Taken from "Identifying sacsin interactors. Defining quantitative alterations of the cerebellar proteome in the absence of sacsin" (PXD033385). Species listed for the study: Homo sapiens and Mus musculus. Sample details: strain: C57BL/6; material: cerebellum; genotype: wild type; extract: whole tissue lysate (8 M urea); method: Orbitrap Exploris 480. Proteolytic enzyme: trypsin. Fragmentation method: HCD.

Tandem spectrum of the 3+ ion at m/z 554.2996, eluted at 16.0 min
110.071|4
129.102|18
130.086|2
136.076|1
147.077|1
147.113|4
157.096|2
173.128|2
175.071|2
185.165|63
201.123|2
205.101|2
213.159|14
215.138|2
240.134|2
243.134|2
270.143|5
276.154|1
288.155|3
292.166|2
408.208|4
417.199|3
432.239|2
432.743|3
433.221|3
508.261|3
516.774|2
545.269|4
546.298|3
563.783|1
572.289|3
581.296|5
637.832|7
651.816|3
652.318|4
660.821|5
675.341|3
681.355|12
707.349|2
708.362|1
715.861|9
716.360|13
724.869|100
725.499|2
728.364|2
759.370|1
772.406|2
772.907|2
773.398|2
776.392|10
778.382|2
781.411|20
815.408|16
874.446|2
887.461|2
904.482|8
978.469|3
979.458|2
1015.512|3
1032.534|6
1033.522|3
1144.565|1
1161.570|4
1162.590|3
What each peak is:
129.102,y1-18
130.086,y1-17
147.077,int. SS-28
147.113,y1
173.128,int. IS-28
175.071,int. SS
185.165,a2
201.123,int. IS
213.159,b2
215.138,int. IE-28
243.134,int. IE
270.143,int. ISS-18
276.154,y2
288.155,int. ISS
417.199,int. SSIE
508.261,y8-17(2+)
516.774,y8(2+)
546.298,y4
572.289,y9-18(2+)
581.296,y9(2+)
637.832,y10(2+)
675.341,y5
681.355,y11(2+)
715.861,y12-18(2+)
716.360,y12-17(2+)
724.869,y12(2+)
772.406,y13-18(2+)
772.907,y13-18(2+)+i
776.392,y6
781.411,y13(2+)
887.461,y7-17
904.482,y7
1015.512,y8-17
1032.534,y8
1144.565,y9-17
Match: VISSIEQKTERNEK
P(correct): 99%
Could also be: nothing close
PTMs: none; Molecular formula: C69H121N21O26; Mass error: -1.3 ppm; Bonds covered: 12 of 13; Measured neutral mass: 1659.877 Da; Order not shown by the fragments: R11-N12